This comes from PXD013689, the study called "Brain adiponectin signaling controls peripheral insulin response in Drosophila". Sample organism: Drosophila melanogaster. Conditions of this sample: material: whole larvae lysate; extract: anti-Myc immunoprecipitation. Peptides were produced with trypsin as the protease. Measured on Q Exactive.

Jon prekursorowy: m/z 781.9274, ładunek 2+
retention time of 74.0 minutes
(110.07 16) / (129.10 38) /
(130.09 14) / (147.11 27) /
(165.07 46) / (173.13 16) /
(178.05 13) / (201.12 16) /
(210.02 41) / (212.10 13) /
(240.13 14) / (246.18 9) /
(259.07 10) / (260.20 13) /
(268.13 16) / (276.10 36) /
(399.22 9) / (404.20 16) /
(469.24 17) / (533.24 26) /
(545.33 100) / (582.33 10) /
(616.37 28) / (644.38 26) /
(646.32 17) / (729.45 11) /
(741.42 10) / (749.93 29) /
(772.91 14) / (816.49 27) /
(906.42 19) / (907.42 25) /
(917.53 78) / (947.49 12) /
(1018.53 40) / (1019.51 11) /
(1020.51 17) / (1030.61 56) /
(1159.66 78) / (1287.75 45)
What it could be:
- M[+15.9949]QKEITSLAPSTIK, 0.99
Modifications: oxidation on M1; Mass error: +1.1 ppm; Share of listed intensity explained: 76%; Observed mass: 1561.840 Da
Assigned peaks:
m/z 545.33: y5
m/z 1159.66: y11
m/z 917.53: y9
m/z 1030.61: y10
m/z 1287.75: y12
m/z 1018.53: b9
m/z 129.10: y1-H2O
m/z 276.10: b2
m/z 749.93: p-CH4SO^2+
m/z 616.37: y6
m/z 816.49: y8
m/z 147.11: y1
m/z 533.24: b4
m/z 644.38: y12^2+
m/z 469.24: b4-CH4SO
m/z 646.32: b5
m/z 201.12: int. SL
m/z 173.13: int. SL-CO
m/z 404.20: b3
m/z 130.09: y1-NH3
m/z 260.20: y2
m/z 212.10: b2-CH4SO
m/z 947.49: b8
m/z 729.45: y7
m/z 582.33: b5-CH4SO
m/z 259.07: b2-NH3
m/z 399.22: int. PSTI